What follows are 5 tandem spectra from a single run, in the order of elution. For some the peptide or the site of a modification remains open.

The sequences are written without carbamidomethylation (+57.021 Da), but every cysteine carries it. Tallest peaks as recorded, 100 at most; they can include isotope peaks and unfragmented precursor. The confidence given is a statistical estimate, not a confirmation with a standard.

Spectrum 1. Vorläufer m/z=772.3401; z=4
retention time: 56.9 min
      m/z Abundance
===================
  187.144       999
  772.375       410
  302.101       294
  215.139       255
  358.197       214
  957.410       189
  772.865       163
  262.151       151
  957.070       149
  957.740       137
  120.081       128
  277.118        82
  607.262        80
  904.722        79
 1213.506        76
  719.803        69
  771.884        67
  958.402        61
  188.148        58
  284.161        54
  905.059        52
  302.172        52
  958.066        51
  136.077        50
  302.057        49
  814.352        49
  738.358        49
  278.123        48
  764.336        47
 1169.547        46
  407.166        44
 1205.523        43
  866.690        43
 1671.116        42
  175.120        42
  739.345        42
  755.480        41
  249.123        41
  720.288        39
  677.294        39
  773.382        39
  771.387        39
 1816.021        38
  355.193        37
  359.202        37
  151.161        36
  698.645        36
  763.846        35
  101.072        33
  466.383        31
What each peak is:
175.120 → y1 +R
262.151 → y2 +S
677.294 → y6
814.352 → y7 +H
1213.506 → y11
607.262 → y11²⁺
698.645 → y18³⁺
1205.523 → y21²⁺ +MAN
957.070 → y25³⁺
215.139 → b2 +TL
302.172 → b3 +S
284.161 → b3-H2O
355.193 → b4-H2O
187.144 → a2
101.072 → immonium Q
188.148 → a2 isotope
957.410 → y25³⁺ isotope
957.740 → y25³⁺ 2nd isotope
958.066 → y25³⁺ 3rd isotope
Peptide: TLSADWMANTRPEHEMPSSQHGNDESR with an M+3 precursor
Conf.: 90%
Order taken from the database: T1-L2, A4-W6, M7-N9, T10-M16, P17-Q20, G22-E25

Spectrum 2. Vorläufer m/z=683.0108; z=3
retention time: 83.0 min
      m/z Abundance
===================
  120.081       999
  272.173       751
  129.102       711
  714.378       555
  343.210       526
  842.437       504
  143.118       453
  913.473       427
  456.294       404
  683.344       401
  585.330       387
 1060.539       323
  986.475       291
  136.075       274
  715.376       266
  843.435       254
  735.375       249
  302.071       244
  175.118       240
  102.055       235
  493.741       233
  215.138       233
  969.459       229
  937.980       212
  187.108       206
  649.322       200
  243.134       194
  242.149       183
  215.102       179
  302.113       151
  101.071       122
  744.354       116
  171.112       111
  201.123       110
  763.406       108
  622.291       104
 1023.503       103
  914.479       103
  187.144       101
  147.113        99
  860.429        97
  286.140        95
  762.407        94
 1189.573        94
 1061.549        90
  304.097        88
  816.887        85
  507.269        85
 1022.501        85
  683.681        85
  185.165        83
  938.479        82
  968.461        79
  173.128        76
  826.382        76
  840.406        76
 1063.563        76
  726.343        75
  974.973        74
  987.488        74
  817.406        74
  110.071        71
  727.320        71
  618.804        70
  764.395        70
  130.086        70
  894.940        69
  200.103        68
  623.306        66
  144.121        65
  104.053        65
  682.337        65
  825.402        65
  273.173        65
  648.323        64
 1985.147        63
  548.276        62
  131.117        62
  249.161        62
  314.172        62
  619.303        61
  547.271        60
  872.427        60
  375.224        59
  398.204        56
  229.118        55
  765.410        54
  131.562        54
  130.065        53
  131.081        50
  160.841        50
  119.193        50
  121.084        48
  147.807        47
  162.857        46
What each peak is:
175.118 → y1 +R
272.173 → y2 +P
343.210 → y3 +A
456.294 → y4 +L
585.330 → y5 +E
714.378 → y6 +E
842.437 → y7 +Q
913.473 → y8 +A
1060.539 → y9 +F
1189.573 → y10 +E
744.354 → b7
986.475 → b9 +LE
493.741 → b9²⁺
825.402 → y7-NH3
398.204 → b4-NH3
726.343 → b7-H2O
727.320 → b7-NH3
840.406 → b8-NH3
968.461 → b9-H2O
969.459 → b9-NH3
101.071 → a1
1023.503 → parent²⁺
200.103 → int(AQ)
215.138 → int(LE-CO)
243.134 → int(LE)
314.172 → int(EAL)
102.055 → immonium E
120.081 → immonium F
121.084 → immonium F isotope
273.173 → y2 isotope
715.376 → y6 isotope
843.435 → y7 isotope
914.479 → y8 isotope
1061.549 → y9 isotope
Peptide: QGKTEEALEFAQEELAPR with an M+1 precursor
Conf.: 99%
Order taken from the database: Q1-A7

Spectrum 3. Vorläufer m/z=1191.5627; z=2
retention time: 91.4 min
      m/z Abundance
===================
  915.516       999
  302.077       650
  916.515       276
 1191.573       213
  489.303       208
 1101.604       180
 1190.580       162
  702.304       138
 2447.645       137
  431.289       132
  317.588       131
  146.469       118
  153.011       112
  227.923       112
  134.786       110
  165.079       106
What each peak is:
489.303 → y4
915.516 → y8
1101.604 → y9 +W
702.304 → b7
916.515 → y8 isotope
Peptide: GDGETLEIM[+15.9949]CSAWPDTIQITK with an M+1 precursor
Conf.: 60%

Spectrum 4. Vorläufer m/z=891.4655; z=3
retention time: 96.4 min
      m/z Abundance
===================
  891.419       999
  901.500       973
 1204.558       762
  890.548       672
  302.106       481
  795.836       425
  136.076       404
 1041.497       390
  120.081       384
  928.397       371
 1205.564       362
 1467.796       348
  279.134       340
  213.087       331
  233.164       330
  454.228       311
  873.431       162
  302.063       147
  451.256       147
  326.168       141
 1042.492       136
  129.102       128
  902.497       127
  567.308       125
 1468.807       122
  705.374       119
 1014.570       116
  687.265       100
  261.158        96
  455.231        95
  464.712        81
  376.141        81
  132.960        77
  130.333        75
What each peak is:
705.374 → y7
901.500 → y9 +PV
451.256 → y9²⁺
1014.570 → y10 +L
1467.796 → y14
687.265 → b6
928.397 → b8 +LQ
464.712 → b8²⁺
1041.497 → b9 +L
1204.558 → b10 +Y
129.102 → y1-H2O
213.087 → int(PD)
326.168 → int(PDI)
454.228 → int(PDIQ)
567.308 → int(PDIQL)
136.076 → immonium Y
455.231 → int(PDIQ) isotope
902.497 → y9 isotope
1042.492 → b9 isotope
1205.564 → b10 isotope
1468.807 → y14 isotope
Peptide: REDNGDLQLYPDIQLPVGDVTVSK with an M+1 precursor
Conf.: 90%
Order taken from the database: R1-D6, L7-Q8, P11-Q14, P16-V17, G18-K24

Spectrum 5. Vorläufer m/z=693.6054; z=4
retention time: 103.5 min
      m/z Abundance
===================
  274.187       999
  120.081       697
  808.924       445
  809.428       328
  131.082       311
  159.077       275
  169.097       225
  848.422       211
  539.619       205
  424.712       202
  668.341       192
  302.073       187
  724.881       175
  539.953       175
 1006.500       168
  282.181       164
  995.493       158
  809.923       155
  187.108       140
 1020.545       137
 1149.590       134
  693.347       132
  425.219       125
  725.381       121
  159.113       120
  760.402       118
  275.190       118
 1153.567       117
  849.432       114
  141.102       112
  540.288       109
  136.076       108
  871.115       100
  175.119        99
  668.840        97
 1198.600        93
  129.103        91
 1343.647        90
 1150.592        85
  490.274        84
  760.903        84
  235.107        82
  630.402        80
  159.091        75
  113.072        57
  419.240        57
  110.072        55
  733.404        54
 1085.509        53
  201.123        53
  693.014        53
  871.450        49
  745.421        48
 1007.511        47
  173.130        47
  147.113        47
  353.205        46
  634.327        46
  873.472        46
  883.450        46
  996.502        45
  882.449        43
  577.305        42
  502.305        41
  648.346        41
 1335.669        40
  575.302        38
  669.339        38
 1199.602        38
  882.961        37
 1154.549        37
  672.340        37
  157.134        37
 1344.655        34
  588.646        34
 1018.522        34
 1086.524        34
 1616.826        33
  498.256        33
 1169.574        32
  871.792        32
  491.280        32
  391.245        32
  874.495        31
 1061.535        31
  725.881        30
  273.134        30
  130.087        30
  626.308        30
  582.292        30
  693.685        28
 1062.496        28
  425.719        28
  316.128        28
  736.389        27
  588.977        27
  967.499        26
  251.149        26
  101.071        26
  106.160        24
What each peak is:
175.119 → y1 +R
274.187 → y2 +V
502.305 → y4 +LD
630.402 → y5 +K
745.421 → y6 +D
873.472 → y7 +Q
1020.545 → y8 +F
1149.590 → y9 +E
575.302 → y9²⁺
1335.669 → y10 +W
668.341 → y10²⁺
724.881 → y11²⁺ +L
760.402 → y12²⁺ +A
1616.826 → y13 +P
808.924 → y13²⁺
539.619 → y13³⁺
882.449 → y14²⁺ +F
588.646 → y14³⁺
1061.535 → y18²⁺
871.115 → y23³⁺
159.077 → b2 +AS
577.305 → b6
648.346 → b7 +A
1006.500 → b11
1153.567 → b12 +F
131.082 → a2
141.102 → int(PA-CO)
169.097 → int(PA)
251.149 → int(LH)
282.181 → int(PAL)
316.128 → int(WE)
419.240 → int(PALH)
490.274 → int(PALHA)
101.071 → immonium Q
110.072 → immonium H
120.081 → immonium F
159.091 → immonium W
275.190 → y2 isotope
491.280 → int(PALHA) isotope
539.953 → y13³⁺ isotope
540.288 → y13³⁺ 2nd isotope
588.977 → y14³⁺ isotope
668.840 → y10²⁺ isotope
669.339 → y10²⁺ 2nd isotope
725.381 → y11²⁺ isotope
725.881 → y11²⁺ 2nd isotope
760.903 → y12²⁺ isotope
809.428 → y13²⁺ isotope
809.923 → y13²⁺ 2nd isotope
871.450 → y23³⁺ isotope
871.792 → y23³⁺ 2nd isotope
1007.511 → b11 isotope
1150.592 → y9 isotope
Peptide: ASPALHASGVDFPALWEFQDKLDVR with an M+2 precursor
Conf.: 99%
Order taken from the database: A1-S2, P3-H6, S8-D11, L22-D23

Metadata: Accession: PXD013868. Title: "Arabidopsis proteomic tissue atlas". Species: Arabidopsis thaliana. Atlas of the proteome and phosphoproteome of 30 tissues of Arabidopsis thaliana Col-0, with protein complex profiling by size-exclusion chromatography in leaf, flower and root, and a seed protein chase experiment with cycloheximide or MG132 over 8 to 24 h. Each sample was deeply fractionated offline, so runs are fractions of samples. Sample conditions: strain: Columbia-0; genotype: wild type. The protease used was trypsin. Instrument = Q Exactive HF; fragmentation = HCD.